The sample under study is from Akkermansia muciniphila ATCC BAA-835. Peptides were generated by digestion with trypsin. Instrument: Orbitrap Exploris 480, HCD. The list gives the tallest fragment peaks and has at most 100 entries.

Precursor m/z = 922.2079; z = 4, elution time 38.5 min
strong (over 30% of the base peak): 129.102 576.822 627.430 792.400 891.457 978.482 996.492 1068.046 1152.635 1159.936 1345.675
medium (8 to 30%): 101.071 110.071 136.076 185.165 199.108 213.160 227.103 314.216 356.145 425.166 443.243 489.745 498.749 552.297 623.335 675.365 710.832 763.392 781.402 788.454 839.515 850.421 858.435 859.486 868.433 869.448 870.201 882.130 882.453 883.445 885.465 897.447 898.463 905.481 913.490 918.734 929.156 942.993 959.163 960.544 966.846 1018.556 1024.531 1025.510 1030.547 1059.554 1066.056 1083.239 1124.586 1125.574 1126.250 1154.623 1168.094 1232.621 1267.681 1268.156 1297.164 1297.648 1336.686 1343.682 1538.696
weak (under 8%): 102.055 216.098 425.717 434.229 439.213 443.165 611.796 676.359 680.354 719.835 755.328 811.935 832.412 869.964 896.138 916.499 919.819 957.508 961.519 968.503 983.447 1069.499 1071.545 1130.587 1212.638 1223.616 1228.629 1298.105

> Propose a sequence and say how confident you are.
LGMHLAGTSQPEESISYFDEILDPSEPDPVRKK - 99%

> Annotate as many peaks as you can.
101.071  imm. Q
102.055  imm. E
110.071  imm. H
129.102  y1-H2O+
136.076  imm. Y
199.108  int PE-CO
216.098  int SQ
227.103  int PE
314.216  y5++
356.145  int PEE
425.717  b9-H2O++
439.213  b4+
489.745  b10-H2O++
498.749  b10++
552.297  b5+
576.822  y10++
611.796  b12++
623.335  b6+
627.430  y5+
680.354  b7+
710.832  b14-H2O++
719.835  b14++
763.392  b8-H2O+
781.402  b8+
811.935  y14++
839.515  y7+
850.421  b9-H2O+
868.433  b9+
869.448  y15++
897.447  y23+++
942.993  y16++
968.503  a10+
978.482  b10-H2O+
996.492  b10+
1024.531  y17++
1068.046  y18++
1124.586  y19++
1152.635  y10+
1168.094  y20++
1223.616  y21-H2O++
1232.621  y21++
1267.681  y11+
1345.675  y23++

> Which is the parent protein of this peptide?
Tetratricopeptide TPR_2 repeat protein (Amuc_0544, B2UP12), residues 819 to 851.

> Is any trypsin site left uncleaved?
The number of missed sites is 2: after R31 and K32.

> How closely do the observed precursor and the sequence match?
The error is +1.2 ppm relative to the theoretical m/z of 922.2068.

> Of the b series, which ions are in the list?
b4, b5, b6, b7, b8, b9, b10, b12 and b14.